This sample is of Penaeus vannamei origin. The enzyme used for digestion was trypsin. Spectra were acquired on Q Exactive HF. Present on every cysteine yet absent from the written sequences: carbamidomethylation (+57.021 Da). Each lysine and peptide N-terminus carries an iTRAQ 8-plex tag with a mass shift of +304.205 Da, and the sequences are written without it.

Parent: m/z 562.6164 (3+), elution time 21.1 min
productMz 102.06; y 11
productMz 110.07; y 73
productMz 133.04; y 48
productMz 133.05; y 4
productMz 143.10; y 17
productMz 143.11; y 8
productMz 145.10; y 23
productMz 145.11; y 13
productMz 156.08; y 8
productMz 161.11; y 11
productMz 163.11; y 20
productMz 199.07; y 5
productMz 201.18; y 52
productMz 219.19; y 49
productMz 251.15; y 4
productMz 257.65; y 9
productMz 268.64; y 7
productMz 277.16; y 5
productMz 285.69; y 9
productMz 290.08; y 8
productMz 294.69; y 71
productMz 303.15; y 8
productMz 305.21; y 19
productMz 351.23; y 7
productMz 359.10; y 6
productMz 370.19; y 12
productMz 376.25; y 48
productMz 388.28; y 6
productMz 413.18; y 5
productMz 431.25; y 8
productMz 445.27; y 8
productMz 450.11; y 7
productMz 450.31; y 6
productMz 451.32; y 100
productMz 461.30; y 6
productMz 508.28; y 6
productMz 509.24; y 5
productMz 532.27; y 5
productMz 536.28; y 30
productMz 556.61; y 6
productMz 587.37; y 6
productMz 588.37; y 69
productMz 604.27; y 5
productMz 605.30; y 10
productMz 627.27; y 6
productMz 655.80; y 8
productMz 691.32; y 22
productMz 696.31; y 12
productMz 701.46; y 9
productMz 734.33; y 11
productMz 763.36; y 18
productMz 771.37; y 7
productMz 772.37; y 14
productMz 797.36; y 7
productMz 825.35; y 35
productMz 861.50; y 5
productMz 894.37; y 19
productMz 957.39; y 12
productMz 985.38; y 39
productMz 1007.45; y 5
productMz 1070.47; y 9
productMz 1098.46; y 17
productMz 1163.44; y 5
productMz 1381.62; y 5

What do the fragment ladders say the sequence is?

At charge 3+, a precursor m/z of 562.6164 gives a neutral mass of 1684.827 Da.

The y ladder begins at 19.018 (water plus a proton) and is read from the C-terminus:
y1 451.32: +432.30 = K(+304.21)
y2 588.37: +137.05 = H
y3 701.46: +113.09 = L/I
y4 861.50: +160.04 = C(+57.02)
Interval from the last y ion to the full peptide (MH+): 824.33 = a gap, not read here

b ladder from the N-terminus, baseline proton = 1.007:
b1 376.25: +375.24 = A with the terminal +304.21
b2 536.28: +160.03 = C(+57.02)
b3 696.31: +160.03 = C(+57.02)
b4 825.35: +129.04 = E
b5 985.38: +160.03 = C(+57.02)
b6 1098.46: +113.08 = L/I
Gap from the last b ion to MH+ - H2O: 569.36 = tentatively H + K(+304.21), order unknown

Match = ACCECLHK, mass (calc.) = 1684.831 Da. These steps cannot tell L from I.

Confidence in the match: high
Peak labels:
102.06  imm(E)
110.07  imm(H)
133.04  imm(C(cam))
251.15  LH internal
290.08  CE internal
294.69  y2++
305.21  cleaved tag
351.23  y3++
376.25  b1
431.25  y4++
450.11  CCE internal
451.32  y1
508.28  a2
536.28  b2
556.61  p-H2O+++
588.37  y2
655.80  y7++
696.31  b3
701.46  y3
825.35  b4
861.50  y4
957.39  a5
985.38  b5
1070.47  a6
1098.46  b6